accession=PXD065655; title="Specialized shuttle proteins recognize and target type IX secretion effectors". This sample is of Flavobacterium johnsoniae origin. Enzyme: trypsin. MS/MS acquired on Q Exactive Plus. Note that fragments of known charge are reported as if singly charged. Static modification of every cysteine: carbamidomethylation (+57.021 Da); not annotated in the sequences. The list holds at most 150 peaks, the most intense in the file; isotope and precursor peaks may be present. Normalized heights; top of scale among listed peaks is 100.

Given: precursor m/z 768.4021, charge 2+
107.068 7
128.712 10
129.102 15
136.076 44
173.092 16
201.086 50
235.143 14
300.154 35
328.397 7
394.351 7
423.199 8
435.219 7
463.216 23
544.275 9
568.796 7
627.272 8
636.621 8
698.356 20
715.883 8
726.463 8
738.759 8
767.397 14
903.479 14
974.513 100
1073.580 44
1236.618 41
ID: EAVYVAENASLELK, probable, 90%
Modifications: none
Elemental formula: C68H110N16O24
Precursor error: +1.1 ppm
Explained intensity: 67%
Source protein: T9SS C-terminal target domain-containing protein (SAMN05444388_104392, A0A1M5N246)
Organism: Flavobacterium johnsoniae
Order not shown by the fragments: E1-A2, E7-K14
Matched peaks: y8 = 903.479; y9 = 974.513; y10 = 1073.580; b2 = 201.086; b3 = 300.154; b4 = 463.216; y1-H2O = 129.102; b5-H2O = 544.275; a2 = 173.092; a4 = 435.219; Imm-Y = 136.076